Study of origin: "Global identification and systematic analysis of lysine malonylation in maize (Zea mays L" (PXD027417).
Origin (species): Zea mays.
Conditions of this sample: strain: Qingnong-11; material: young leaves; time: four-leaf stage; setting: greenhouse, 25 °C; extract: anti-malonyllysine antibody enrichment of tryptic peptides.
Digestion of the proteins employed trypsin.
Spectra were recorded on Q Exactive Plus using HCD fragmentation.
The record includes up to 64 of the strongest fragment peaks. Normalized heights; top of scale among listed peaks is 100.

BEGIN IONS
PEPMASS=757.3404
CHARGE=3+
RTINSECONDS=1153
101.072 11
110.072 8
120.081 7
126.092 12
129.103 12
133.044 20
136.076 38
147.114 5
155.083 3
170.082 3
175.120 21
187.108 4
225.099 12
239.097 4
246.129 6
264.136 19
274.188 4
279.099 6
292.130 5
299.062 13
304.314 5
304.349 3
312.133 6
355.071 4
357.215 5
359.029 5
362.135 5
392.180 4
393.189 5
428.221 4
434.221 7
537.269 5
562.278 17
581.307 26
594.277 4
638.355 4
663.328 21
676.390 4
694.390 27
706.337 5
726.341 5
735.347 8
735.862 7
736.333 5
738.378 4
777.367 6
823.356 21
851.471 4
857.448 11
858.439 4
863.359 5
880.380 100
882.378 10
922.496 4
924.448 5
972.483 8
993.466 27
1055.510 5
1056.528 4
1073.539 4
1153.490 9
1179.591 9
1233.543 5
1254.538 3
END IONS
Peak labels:
175.120 → y1
274.188 → y2
434.221 → y3
562.278 → y4
663.328 → y5
823.356 → y6
880.380 → y7
993.466 → y8
1153.490 → y9
1254.538 → y10
225.099 → b2
312.133 → b3
738.378 → b6
863.359 → y7-NH3
393.189 → b4-H2O
187.108 → SV internal
279.099 → YD internal
392.180 → IYD internal
101.072 → immonium Q
110.072 → immonium H
133.044 → immonium C(cam)
136.076 → immonium Y
Candidates:
1) SHSVK[Malonyl]IYDTC[Carbamidomethyl]IGC[Carbamidomethyl]TQC[Carbamidomethyl]VR - 99%
Modifications: malonylation on K5, carbamidomethylation on C10, carbamidomethylation on C13 and carbamidomethylation on C16 | Precursor error: +3.0 ppm | Intensity explained: 54% | Protein: Photosystem I iron-sulfur center (psaC, A0A5P8KLH3) | Residues: 2-19 | Protein's organism: Zea mays | Precursor neutral mass: 2268.999 Da | Residues the ladder does not order: S1-H2, V4-I6, Y7-D8